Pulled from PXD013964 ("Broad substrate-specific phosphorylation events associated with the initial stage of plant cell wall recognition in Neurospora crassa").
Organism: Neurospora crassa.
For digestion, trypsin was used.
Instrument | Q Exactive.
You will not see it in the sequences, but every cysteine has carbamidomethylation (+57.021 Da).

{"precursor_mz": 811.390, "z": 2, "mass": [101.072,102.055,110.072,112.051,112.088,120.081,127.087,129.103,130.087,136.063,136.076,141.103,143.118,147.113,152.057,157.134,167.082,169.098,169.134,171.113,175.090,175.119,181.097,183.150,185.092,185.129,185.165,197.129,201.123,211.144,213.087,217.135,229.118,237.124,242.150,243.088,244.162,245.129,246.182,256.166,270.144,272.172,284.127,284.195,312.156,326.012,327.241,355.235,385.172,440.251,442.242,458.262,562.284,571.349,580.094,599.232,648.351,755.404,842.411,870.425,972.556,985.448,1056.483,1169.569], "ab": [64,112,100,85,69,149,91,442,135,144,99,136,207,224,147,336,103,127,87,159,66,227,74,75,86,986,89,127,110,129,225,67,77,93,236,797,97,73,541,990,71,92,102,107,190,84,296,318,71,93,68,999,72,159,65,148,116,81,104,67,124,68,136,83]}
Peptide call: IAAVIADDS(+79.97)DIPDVK - almost certain
Modified residues: phosphorylation on S9
Calculated mass: 1620.7648 Da
Matched intensity: 63%
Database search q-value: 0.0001
Order not fixed by the main ion series: I1-A2, I5-D10, P12-D13
Peak labels:
m/z 129.10: y_1-H2O
m/z 130.09: y_1-NH3
m/z 143.12: int. AV-CO
m/z 147.11: y_1
m/z 157.13: a_2
m/z 171.11: int. AV
m/z 183.15: int. IP-CO
m/z 185.09: int. PD-CO
m/z 185.13: b_2
m/z 201.12: int. DI-CO
m/z 211.14: int. IP
m/z 213.09: int. PD
m/z 229.12: int. DI
m/z 242.15: int. AAV
m/z 246.18: y_2
m/z 256.17: b_3
m/z 284.20: int. AVI
m/z 312.16: int. PDV
m/z 327.24: a_4
m/z 355.24: b_4
m/z 440.25: y_4-H2O
m/z 458.26: y_4
m/z 571.35: y_5
m/z 870.43: y_8-H3PO4
m/z 985.45: y_9-H3PO4
m/z 1056.48: y_10-H3PO4
m/z 1169.57: y_11-H3PO4